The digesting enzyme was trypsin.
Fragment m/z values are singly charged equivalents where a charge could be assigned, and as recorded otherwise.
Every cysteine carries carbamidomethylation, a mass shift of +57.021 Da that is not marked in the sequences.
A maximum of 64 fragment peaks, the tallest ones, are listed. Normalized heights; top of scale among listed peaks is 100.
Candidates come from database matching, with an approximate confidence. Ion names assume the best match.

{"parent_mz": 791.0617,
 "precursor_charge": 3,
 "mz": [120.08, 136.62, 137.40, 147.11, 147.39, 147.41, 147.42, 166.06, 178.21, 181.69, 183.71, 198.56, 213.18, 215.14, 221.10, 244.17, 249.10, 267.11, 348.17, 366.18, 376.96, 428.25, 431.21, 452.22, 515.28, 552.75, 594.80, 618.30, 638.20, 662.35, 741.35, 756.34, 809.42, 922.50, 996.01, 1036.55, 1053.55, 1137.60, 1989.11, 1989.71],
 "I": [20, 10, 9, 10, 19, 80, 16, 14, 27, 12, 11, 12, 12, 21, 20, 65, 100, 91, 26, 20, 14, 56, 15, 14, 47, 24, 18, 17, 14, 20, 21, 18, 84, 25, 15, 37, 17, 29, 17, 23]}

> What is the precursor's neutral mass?
With 1.00728 as the proton mass, (m/z − 1.00728) × 3 = 2370.163 Da.

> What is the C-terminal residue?
Residue: lysine (K).

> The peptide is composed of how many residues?
The peptide is 20 residues long.

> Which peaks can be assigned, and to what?
147.11 y1
244.17 y2
428.25 y4
515.28 y5
662.35 y6
809.42 y7
922.50 y8
1036.55 y9
1137.60 y10
267.11 b2
366.18 b3
741.35 b6
249.10 b2-H2O
348.17 b3-H2O
215.14 LT internal
120.08 Imm-F

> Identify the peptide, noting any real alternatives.
EHVLFDHENLTNLFFSPSPK
Probability correct: 0.99

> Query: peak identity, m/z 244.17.
m/z 244.17 is y2: the last 2 residues (PK), charge 1+.

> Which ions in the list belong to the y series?
y1, y2, y4, y5, y6, y7, y8, y9 and y10.